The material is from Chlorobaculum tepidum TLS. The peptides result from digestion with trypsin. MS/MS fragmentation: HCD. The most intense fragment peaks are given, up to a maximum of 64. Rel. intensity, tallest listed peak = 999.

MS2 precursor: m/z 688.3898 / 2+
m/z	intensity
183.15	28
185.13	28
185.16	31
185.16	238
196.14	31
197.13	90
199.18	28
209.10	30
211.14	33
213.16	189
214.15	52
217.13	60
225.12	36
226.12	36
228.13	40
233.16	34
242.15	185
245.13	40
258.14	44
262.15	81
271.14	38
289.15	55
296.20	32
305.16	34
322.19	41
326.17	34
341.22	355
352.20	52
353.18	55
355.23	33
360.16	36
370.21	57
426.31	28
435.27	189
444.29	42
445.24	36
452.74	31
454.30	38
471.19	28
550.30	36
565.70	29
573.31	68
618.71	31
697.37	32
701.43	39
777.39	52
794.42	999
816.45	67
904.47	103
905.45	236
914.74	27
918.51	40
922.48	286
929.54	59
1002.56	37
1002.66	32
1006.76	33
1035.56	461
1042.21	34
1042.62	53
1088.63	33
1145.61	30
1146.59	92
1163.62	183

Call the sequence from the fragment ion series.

For precursor m/z 688.3898 and charge 2+: neutral mass 1374.765 Da.

Start at 19.018 (water plus a proton) and follow the y series from the C-terminus:
y2 322.19: +303.17 = a gap (could be F + R, in either order)
y3 435.27: +113.08 = L/I
y4 550.30: +115.03 = D
y5 697.37: +147.07 = F
y6 794.42: +97.05 = P
y7 922.48: +128.06 = Q
y8 1035.56: +113.08 = L/I
y9 1163.62: +128.06 = Q
How far from the last y ion to MH+? 212.15 = a gap (could be L/I + V, in either order)

The b-ion series, read from the N-terminus, with a start of 1.007 (one proton):
b2 213.16: +212.15 = a gap (could be L/I + V, in either order)
b3 341.22: +128.06 = Q
b4 454.30: +113.08 = L/I

These steps get as far as (212.15 Da)QLQPFDL(303.17 Da), leaving the gaps open. Read L as L or I.

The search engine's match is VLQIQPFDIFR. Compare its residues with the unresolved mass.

212.15 = VL (calculated 212.152)
303.17 = FR (calculated 303.170)
Peptide mass: 1374.766 Da (calculated).

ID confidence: very high
Labelled peaks: 185.16 (a2); 213.16 (b2); 214.15 (int(LQ-CO)); 217.13 (int(PF-CO)); 226.12 (int(QP)); 242.15 (int(LQ)); 245.13 (int(PF)); 305.16 (y2-NH3); 322.19 (y2); 341.22 (b3); 355.23 (int(LQI)); 360.16 (int(PFD)); 370.21 (int(QIQ)); 426.31 (a4); 435.27 (y3); 452.74 (y7-H2O^2); 454.30 (b4); 550.30 (y4); 573.31 (y9-H2O^2); 697.37 (y5); 777.39 (y6-NH3); 794.42 (y6); 904.47 (y7-H2O); 905.45 (y7-NH3); 922.48 (y7); 1035.56 (y8); 1145.61 (y9-H2O); 1146.59 (y9-NH3); 1163.62 (y9)